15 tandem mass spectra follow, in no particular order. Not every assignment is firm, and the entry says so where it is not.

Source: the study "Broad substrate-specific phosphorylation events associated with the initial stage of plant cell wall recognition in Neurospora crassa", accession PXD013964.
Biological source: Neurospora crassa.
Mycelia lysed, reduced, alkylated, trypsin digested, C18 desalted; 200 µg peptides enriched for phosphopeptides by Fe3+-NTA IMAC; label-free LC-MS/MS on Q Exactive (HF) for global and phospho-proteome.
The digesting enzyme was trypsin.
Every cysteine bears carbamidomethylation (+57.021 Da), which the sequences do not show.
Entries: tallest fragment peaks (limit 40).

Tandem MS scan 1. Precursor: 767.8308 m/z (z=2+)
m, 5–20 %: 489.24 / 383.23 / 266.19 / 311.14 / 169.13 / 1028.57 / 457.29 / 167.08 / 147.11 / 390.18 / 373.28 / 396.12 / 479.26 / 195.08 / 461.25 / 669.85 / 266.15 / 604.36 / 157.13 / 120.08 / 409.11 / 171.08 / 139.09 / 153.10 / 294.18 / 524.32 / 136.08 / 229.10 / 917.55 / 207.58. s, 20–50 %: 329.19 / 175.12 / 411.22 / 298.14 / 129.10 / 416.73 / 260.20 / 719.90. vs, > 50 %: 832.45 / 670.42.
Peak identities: 832.45 is y7, 329.19 is y3, 175.12 is y1, 416.73 is y7^2, 1028.57 is y9, 457.29 is y4, 604.36 is y5, 120.08 is F immonium, 409.11 is b4-H3PO4, 171.08 is b2-H3PO4, 294.18 is internal PVP
Matches:
- S[+79.9663]TAS[+79.9663]PVPMFKPGR (prob. 50%)
- ST[+79.9663]AS[+79.9663]PVPMFKPGR (prob. 50%)

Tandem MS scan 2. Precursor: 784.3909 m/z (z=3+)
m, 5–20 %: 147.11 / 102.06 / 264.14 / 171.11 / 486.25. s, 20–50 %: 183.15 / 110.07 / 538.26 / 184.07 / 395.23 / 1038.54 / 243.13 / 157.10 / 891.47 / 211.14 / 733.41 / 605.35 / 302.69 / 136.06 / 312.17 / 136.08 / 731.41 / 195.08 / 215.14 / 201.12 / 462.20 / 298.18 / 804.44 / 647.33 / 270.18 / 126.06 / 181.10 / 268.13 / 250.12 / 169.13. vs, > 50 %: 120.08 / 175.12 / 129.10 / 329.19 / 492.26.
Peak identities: 120.08 is F immonium, 175.12 is y1, 329.19 is y3, 492.26 is y4, 395.23 is internal SPPI, 1038.54 is y9, 891.47 is y8, 733.41 is y6, 312.17 is y3-NH3, 136.08 is Y immonium, 804.44 is y7, 102.06 is a1
Matches:
- [+42.0106]-STPTSPPIS[+79.9663]PLLFSAQLYPGR (prob. 40%)
- [+42.0106]-STPTS[+79.9663]PPISPLLFSAQLYPGR (prob. 30%)
- [+42.0106]-ST[+79.9663]PTSPPISPLLFSAQLYPGR (prob. 10%)
- [+42.0106]-S[+79.9663]TPTSPPISPLLFSAQLYPGR (prob. 5%)
- other (prob. 15%)

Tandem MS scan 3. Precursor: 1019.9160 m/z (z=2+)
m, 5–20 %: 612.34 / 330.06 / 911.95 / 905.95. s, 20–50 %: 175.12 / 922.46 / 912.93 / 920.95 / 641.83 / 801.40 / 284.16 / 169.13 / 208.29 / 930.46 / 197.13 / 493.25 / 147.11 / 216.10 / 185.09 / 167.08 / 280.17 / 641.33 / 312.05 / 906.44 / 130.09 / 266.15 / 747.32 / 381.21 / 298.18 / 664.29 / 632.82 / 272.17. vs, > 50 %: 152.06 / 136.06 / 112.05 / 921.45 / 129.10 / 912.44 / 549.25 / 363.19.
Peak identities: 129.10 is y1-H2O, 549.25 is y5, 363.19 is y3, 284.16 is b3, 169.13 is a2, 197.13 is b2, 147.11 is y1, 280.17 is internal PSL-H2O, 130.09 is y1-NH3, 266.15 is b3-H2O, 747.32 is y7-H3PO4, 298.18 is internal PSL, 664.29 is y6, 612.34 is b6
Matches:
- VPSLTNSS[+79.9663]QSIT[+79.9663]DGESEK (prob. 30%)
- VPSLTNSSQS[+79.9663]IT[+79.9663]DGESEK (prob. 15%)
- VPSLTNS[+79.9663]SQSIT[+79.9663]DGESEK (prob. 10%)
- VPSLTNSS[+79.9663]QS[+79.9663]ITDGESEK (prob. 10%)
- other (prob. 35%)

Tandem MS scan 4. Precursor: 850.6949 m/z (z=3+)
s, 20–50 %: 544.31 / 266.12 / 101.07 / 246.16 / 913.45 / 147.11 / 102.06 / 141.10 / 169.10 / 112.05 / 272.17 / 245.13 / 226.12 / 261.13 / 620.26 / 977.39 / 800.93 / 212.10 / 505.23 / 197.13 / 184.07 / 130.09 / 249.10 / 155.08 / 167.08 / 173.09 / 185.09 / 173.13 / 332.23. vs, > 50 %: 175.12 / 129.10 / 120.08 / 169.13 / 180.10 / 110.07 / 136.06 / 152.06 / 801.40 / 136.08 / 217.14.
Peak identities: 175.12 is y1, 110.07 is H immonium, 266.12 is b2, 101.07 is Q immonium, 102.06 is E immonium, 620.26 is y5, 977.39 is y9, 505.23 is y4, 249.10 is b2-NH3
Matches:
- HQPLGLS[+79.9663]TASIGSEDGANDDQSDR (prob. 30%)
- HQPLGLSTAS[+79.9663]IGSEDGANDDQSDR (prob. 15%)
- HQPLGLST[+79.9663]ASIGSEDGANDDQSDR (prob. 10%)
- other (prob. 45%)

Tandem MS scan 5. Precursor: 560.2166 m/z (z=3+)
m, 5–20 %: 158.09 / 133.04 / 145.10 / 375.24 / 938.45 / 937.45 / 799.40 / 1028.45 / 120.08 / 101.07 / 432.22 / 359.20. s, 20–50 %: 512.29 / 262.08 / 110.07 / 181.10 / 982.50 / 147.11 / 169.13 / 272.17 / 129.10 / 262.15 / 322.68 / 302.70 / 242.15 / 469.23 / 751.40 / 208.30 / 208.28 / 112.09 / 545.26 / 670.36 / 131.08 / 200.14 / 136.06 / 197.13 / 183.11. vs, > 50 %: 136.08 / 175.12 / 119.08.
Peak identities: 136.08 is Y immonium, 175.12 is y1, 512.29 is y4, 262.08 is b2, 110.07 is H immonium, 262.15 is y2, 112.09 is R-NH3 immonium, 670.36 is y6, 158.09 is y1-NH3, 133.04 is C(cam) immonium, 375.24 is y3, 799.40 is y7, 1028.45 is y9-H3PO4, 101.07 is Q immonium
Matches:
- TCYQCS[+79.9663]ETGHISR (prob. 85%)
- TCY[+79.9663]QCSETGHISR (prob. 10%)
Mods: phosphorylation on S6; Chemical formula: C63H100N21O27PS2; Calculated mass: 1677.6277 Da; Error: +0.2 ppm

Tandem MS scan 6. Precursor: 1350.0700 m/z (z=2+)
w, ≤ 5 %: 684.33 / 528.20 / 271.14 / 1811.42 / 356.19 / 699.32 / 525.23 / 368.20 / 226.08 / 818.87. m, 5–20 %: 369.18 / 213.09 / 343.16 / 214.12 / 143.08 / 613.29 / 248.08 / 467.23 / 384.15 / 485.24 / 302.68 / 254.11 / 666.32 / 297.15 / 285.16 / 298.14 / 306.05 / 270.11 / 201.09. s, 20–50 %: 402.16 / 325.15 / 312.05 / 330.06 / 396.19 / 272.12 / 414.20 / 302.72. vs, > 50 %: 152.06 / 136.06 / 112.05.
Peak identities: 402.16 is y4, 325.15 is b4-H2O, 396.19 is b5-H2O, 272.12 is b3, 414.20 is b5, 343.16 is b4, 214.12 is internal AAA, 613.29 is b7, 467.23 is b6-H2O, 384.15 is y4-H2O, 485.24 is b6, 254.11 is b3-H2O, 666.32 is b8-H2O, 285.16 is internal ING, 270.11 is internal PDG, 201.09 is b2, 684.33 is b8, 528.20 is y6-H3PO4, 271.14 is internal AAQ
Matches:
- EAAAAAQAGTPTTSHSHQEINGS[+79.9663]PDGN (prob. 50%)
- EAAAAAQAGTPTTSHS[+79.9663]HQEINGSPDGN (prob. 15%)
- EAAAAAQAGT[+79.9663]PTTSHSHQEINGSPDGN (prob. 10%)
- EAAAAAQAGTPTTS[+79.9663]HSHQEINGSPDGN (prob. 5%)
- other (prob. 20%)

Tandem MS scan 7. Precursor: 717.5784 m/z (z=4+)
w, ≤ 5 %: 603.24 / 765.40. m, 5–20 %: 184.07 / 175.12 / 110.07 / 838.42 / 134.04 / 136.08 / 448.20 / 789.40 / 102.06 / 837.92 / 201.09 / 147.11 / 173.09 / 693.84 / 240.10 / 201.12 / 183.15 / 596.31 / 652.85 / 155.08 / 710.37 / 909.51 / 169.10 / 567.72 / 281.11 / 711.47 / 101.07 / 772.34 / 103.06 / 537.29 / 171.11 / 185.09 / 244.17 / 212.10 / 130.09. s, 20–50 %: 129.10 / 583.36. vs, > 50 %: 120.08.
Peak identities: 175.12 is y1, 110.07 is H immonium, 838.42 is y16^2 iso1, 789.40 is y15^2, 102.06 is E immonium, 837.92 is y16^2, 596.31 is y11^2, 652.85 is y12^2, 710.37 is y13^2
Matches:
- STS[+79.9663]PSREHGSSPGTDITTNSSTRPATR (prob. 15%)
- STSPSREHGSS[+79.9663]PGTDITTNSSTRPATR (prob. 15%)
- S[+79.9663]TSPSREHGSSPGTDITTNSSTRPATR (prob. 10%)
- STSPS[+79.9663]REHGSSPGTDITTNSSTRPATR (prob. 5%)
- other (prob. 55%)

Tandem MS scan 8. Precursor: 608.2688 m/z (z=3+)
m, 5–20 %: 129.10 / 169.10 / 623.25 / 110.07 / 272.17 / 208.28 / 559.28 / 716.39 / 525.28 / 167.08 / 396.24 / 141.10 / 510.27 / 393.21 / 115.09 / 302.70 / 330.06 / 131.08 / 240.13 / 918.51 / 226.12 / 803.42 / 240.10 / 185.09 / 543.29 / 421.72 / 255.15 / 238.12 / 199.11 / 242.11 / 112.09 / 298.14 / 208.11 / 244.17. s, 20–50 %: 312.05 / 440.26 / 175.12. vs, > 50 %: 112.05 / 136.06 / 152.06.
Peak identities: 440.26 is y4, 175.12 is y1, 623.25 is b5, 272.17 is y2, 525.28 is b5-H3PO4, 396.24 is b4-H3PO4, 255.15 is y2-NH3, 112.09 is R-NH3 immonium
Matches:
- GRS[+79.9663]IEPPSSS[+79.9663]PQPAPR (prob. 60%)
- GRS[+79.9663]IEPPSS[+79.9663]SPQPAPR (prob. 10%)
- GRSIEPPSS[+79.9663]S[+79.9663]PQPAPR (prob. 5%)
- GRS[+79.9663]IEPPS[+79.9663]SSPQPAPR (prob. 5%)
- other (prob. 20%)

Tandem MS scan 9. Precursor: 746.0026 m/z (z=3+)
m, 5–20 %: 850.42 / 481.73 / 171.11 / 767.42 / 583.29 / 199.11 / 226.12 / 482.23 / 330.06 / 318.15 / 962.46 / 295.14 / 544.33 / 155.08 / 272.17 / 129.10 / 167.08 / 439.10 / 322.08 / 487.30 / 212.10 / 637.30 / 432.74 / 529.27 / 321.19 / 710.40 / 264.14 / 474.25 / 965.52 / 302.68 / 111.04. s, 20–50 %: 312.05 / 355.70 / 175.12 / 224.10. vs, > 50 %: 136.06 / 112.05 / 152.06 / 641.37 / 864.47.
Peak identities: 641.37 is y6, 864.47 is y9-H3PO4, 355.70 is y7-H3PO4^2, 175.12 is y1, 850.42 is b8-H3PO4, 481.73 is y9^2, 171.11 is a2, 767.42 is y8-H3PO4, 583.29 is b5, 199.11 is b2, 226.12 is internal PGA, 962.46 is y9, 295.14 is b3-H2O, 544.33 is y5, 322.08 is internal PGS[+79.9663], 487.30 is y4, 432.74 is y9-H3PO4^2, 321.19 is y6^2, 710.40 is y7-H3PO4, 965.52 is y10-H3PO4
Matches:
- TPNNRPTS[+79.9663]PQTPGS[+79.9663]PGALQR (prob. 85%)
- TPNNRPT[+79.9663]SPQTPGS[+79.9663]PGALQR (prob. 15%)
Mods: phosphorylation on S8 and phosphorylation on S14; Chemical formula: C86H144N30O36P2; Calculated mass: 2234.9835 Da; Error: +1.1 ppm

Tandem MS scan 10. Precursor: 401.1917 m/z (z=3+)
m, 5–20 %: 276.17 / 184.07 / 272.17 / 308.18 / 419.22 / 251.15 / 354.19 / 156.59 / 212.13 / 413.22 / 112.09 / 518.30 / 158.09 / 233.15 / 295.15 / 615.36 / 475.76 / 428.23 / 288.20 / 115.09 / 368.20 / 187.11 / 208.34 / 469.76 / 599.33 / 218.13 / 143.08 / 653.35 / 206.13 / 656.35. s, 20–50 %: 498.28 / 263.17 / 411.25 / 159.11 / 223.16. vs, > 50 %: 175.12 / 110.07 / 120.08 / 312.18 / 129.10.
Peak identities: 175.12 is y1, 110.07 is H immonium, 354.19 is b4-H3PO4, 112.09 is R-NH3 immonium, 158.09 is y1-NH3, 288.20 is y2, 653.35 is y7
Matches:
- GRAS[+79.9663]PGGGGHIR (prob. 90%)
Mods: phosphorylation on S4; Chemical formula: C45H77N20O17P; Calculated mass: 1200.5513 Da; Error: +1.6 ppm

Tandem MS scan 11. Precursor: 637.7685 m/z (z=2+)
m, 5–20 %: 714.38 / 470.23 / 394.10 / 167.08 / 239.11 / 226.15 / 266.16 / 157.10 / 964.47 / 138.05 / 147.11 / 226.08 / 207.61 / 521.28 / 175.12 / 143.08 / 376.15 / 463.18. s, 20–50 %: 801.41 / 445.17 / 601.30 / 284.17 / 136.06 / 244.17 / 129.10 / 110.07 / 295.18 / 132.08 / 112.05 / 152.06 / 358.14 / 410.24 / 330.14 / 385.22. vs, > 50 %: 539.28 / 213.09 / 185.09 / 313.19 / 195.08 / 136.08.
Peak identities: 213.09 is b2-H3PO4, 136.08 is Y immonium, 801.41 is y7, 601.30 is y5, 284.17 is y2, 129.10 is y1-H2O, 110.07 is H immonium, 385.22 is y3, 714.38 is y6, 266.16 is y2-H2O, 964.47 is y8, 147.11 is y1, 376.15 is b3-H3PO4, 463.18 is b4-H3PO4
Matches:
- [+42.0106]-S[+79.9663]TYSLSETHK (prob. 75%)
- [+42.0106]-ST[+79.9663]YSLSETHK (prob. 20%)

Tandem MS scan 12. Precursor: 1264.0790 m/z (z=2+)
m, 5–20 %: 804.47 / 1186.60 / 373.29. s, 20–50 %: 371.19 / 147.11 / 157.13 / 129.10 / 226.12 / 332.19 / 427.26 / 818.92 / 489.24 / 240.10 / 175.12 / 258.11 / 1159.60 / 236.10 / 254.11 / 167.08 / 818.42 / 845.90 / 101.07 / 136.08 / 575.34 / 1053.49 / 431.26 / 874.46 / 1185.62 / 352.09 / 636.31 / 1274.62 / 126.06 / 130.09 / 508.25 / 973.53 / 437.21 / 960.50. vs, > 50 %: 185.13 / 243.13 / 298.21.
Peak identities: 185.13 is b2, 298.21 is b3, 371.19 is internal LEQ, 147.11 is y1, 157.13 is a2, 129.10 is y1-H2O, 427.26 is b4, 1159.60 is y11, 845.90 is y16-H3PO4^2, 101.07 is Q immonium, 136.08 is Y immonium, 575.34 is y5, 874.46 is y8, 352.09 is internal PSS[+79.9663], 1274.62 is y12, 130.09 is y1-NH3, 973.53 is y9, 373.29 is y3
Matches:
- ALLEQPSS[+79.9663]PSYDADVNNASDLIK (prob. 75%)
- ALLEQPSSPS[+79.9663]YDADVNNASDLIK (prob. 15%)
- ALLEQPS[+79.9663]SPSYDADVNNASDLIK (prob. 5%)

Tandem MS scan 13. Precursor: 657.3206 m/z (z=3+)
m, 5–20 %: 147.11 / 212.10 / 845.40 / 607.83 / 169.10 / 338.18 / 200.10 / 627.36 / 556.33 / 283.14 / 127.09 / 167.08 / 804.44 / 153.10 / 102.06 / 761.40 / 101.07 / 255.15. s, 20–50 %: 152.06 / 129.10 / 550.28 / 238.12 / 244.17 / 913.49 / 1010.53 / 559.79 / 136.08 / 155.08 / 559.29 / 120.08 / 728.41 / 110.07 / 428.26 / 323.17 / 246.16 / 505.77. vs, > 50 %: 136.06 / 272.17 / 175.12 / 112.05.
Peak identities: 175.12 is y1, 913.49 is y10, 1010.53 is y11, 728.41 is y7, 428.26 is y4, 505.77 is y11^2, 212.10 is internal PGG, 200.10 is b2, 627.36 is y6, 556.33 is y5, 283.14 is b3-H3PO4, 761.40 is b8-H3PO4, 101.07 is Q immonium
Matches:
- AQT[+79.9663]GPPLNTPGGATAQGPVR (prob. 65%)
- AQTGPPLNT[+79.9663]PGGATAQGPVR (prob. 30%)

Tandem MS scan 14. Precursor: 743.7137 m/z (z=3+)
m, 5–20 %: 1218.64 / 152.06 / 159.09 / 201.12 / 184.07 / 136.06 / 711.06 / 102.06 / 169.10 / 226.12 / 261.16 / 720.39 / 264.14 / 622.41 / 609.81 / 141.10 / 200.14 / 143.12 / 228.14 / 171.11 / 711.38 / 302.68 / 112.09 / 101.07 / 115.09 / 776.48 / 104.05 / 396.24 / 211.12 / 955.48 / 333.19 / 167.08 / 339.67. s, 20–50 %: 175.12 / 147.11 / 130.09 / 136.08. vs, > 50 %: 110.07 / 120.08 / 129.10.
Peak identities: 110.07 is H immonium, 120.08 is F immonium, 129.10 is y1-H2O, 147.11 is y1, 130.09 is y1-NH3, 1218.64 is y11, 711.06 is precursor-H3PO4^3, 261.16 is y2, 720.39 is b6, 622.41 is b6-H3PO4, 609.81 is y11^2, 112.09 is R-NH3 immonium, 776.48 is b8-H3PO4, 396.24 is b4-H3PO4, 211.12 is b2-NH3
Matches:
- ARS[+79.9663]VLLPGHPNFRPTSASNK (prob. 90%)
Mods: phosphorylation on S3; Chemical formula: C94H154N31O30P; Calculated mass: 2228.1215 Da; Error: -1.0 ppm

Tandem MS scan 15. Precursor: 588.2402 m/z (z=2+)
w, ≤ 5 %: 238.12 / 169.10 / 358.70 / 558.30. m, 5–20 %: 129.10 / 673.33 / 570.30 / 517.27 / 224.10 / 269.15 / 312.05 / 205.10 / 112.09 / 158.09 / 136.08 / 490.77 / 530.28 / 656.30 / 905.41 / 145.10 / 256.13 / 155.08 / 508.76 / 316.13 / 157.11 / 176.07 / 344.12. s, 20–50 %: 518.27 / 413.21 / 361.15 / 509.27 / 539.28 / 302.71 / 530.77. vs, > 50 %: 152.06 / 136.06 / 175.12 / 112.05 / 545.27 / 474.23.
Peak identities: 175.12 is y1, 545.27 is y5, 474.23 is y4, 673.33 is y6, 112.09 is R-NH3 immonium, 158.09 is y1-NH3, 136.08 is Y immonium, 656.30 is y6-NH3, 905.41 is y8-H3PO4, 145.10 is a2, 256.13 is internal APS, 155.08 is b2-H2O, 157.11 is y1-H2O, 238.12 is internal APS-H2O
Matches:
- ATS[+79.9663]YQAPSDR (prob. 55%)
- AT[+79.9663]SYQAPSDR (prob. 45%)